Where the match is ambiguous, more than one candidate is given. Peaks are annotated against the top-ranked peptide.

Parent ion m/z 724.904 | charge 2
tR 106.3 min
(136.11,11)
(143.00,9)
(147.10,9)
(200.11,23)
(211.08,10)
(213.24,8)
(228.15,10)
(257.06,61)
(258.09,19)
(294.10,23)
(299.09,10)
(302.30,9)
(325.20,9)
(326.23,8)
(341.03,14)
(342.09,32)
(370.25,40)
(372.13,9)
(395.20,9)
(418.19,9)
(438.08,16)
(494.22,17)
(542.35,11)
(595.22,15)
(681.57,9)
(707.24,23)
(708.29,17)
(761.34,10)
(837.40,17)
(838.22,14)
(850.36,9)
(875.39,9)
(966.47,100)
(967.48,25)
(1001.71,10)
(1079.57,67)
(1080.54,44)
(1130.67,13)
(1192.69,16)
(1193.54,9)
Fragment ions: 966.47 (y8) | 1079.57 (y9) | 257.06 (b3) | 1080.54 (y9 isotope) | 370.25 (b4) | 342.09 (a4) | 967.48 (y8 isotope) | 294.10 (y2) | 494.22 (y4) | 837.40 (y7) | 1192.69 (y10) | 595.22 (y5 or b6-NH3) | 147.10 (y1) | 143.00 (b2) | 1193.54 (y10 isotope)
Sequences that fit:
1) AANLIEELTSIFK, almost certain, 99%
Mods: none; Elemental formula: C66H109N15O21; Theoretical neutral mass: 1447.7922 Da; Share of listed intensity explained: 62%; Cleavages seen: 8 of 12; Protein match: Palladin (PALLD, Q8WX93); Position in protein: 172-184; Protein's organism: Homo sapiens; Residues the ladder does not order: E7-T9, S10-I11

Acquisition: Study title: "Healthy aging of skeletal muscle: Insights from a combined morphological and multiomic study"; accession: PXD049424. The sample originates from Homo sapiens. Sample details: material: skeletal muscle biopsy; clinical group: healthy (no neuromuscular disorder); extract: whole tissue protein lysate, tryptic digest. Enzyme: trypsin. Tandem mass spectra were obtained on Orbitrap Fusion Lumos by means of HCD fragmentation. Fragment m/z values are accurate only to about 0.5.